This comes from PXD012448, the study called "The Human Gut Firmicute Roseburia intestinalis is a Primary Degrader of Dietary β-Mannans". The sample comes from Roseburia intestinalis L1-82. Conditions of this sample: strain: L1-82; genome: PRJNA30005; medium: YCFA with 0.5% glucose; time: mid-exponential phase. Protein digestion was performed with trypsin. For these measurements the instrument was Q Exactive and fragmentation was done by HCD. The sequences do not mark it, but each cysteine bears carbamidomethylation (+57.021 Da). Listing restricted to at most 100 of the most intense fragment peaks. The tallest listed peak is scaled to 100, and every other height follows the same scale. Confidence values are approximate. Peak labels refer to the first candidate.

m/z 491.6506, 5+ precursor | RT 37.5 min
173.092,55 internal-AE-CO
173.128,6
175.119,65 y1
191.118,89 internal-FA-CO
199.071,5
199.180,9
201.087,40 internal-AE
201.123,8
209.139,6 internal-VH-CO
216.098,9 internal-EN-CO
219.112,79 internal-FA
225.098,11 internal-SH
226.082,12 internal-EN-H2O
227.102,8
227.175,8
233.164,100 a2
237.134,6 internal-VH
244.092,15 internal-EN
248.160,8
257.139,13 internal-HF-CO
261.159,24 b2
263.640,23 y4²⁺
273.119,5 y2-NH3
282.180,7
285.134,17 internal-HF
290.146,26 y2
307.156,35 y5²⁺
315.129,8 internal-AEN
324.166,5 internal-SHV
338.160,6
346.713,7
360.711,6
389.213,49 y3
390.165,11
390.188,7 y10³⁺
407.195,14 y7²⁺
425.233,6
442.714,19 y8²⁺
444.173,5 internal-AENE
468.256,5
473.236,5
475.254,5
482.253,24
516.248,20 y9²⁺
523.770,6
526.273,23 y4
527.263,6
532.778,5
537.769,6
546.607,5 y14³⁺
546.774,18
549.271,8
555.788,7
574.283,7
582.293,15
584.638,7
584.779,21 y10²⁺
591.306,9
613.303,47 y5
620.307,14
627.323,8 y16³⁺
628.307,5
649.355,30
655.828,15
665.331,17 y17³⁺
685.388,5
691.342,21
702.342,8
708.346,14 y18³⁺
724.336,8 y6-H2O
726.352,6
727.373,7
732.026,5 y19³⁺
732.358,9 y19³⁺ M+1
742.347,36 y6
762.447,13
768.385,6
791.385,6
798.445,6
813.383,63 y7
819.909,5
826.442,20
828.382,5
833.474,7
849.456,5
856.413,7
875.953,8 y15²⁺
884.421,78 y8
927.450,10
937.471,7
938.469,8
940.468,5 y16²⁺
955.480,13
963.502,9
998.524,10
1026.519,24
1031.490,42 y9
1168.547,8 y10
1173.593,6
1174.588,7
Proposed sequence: IFAENEIDRVVHFAAESHVDR
Posterior probability: 99%
Chemical formula: C108H164N32O34
Theoretical neutral mass: 2453.2088 Da
Bond coverage: 16 of 20
Precursor neutral mass: 2453.217 Da
Order not shown by the fragments: I1-F2, D8-V11